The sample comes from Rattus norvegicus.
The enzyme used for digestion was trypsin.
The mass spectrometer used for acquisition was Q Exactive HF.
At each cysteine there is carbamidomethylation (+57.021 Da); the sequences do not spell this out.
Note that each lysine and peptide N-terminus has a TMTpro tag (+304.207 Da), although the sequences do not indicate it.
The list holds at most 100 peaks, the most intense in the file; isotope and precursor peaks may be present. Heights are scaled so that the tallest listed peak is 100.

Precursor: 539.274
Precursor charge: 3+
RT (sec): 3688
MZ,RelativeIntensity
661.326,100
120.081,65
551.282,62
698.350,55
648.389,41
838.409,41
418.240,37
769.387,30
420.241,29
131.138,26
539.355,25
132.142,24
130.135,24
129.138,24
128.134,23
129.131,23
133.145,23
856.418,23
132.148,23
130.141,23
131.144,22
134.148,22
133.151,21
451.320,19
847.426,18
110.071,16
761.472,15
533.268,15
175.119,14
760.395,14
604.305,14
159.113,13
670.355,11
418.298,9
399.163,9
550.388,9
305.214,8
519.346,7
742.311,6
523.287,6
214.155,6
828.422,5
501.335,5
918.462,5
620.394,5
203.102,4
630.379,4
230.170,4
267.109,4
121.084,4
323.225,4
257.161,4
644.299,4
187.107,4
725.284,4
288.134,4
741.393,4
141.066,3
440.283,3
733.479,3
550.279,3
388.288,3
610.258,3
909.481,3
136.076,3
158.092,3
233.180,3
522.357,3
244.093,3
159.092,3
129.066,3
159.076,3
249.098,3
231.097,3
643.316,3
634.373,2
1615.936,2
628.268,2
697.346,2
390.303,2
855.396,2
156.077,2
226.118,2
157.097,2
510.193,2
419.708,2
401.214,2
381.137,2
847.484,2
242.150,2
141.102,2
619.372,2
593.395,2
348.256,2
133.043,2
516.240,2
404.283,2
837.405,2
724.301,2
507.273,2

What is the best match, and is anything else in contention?
1. DMFASVGADGSVR, probability 99%

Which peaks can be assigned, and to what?
120.081 immonium F, 121.084 immonium F isotope, 128.134 reporter ion, 129.066 int(GA), 129.131 reporter ion, 129.138 reporter ion, 130.135 reporter ion, 130.141 reporter ion, 131.138 reporter ion, 131.144 reporter ion, 132.142 reporter ion, 132.148 reporter ion, 133.145 reporter ion, 133.151 reporter ion, 134.148 reporter ion, 141.066 int(AS-H2O), 157.097 int(VG), 158.092 y1-NH3, 159.076 int(AS), 159.113 int(SV-CO), 175.119 y1, 187.107 int(SV), 244.093 int(GAD), 257.161 y2-NH3, 305.214 tag ion, 401.214 y4-NH3, 418.240 y4, 420.241 b1, 516.240 y5-NH3, 523.287 a2, 533.268 y5, 551.282 b2, 604.305 y6, 643.316 y7-H2O, 644.299 y7-NH3, 661.326 y7, 670.355 a3, 698.350 b3, 741.393 a4, 760.395 y8, 769.387 b4, 828.422 a5, 838.409 b5-H2O, 847.426 y9, 856.418 b5, 918.462 y10

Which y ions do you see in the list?
y1, y4, y5, y6, y7, y8, y9 and y10.

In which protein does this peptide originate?
DDB1- and CUL4-associated factor 7 (Dcaf7, A6HJZ8), residues 190 to 202.

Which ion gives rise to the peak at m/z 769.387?
The annotation at m/z 769.387 is b4, which stands for the first 4 residues (DMFA), charge 1+.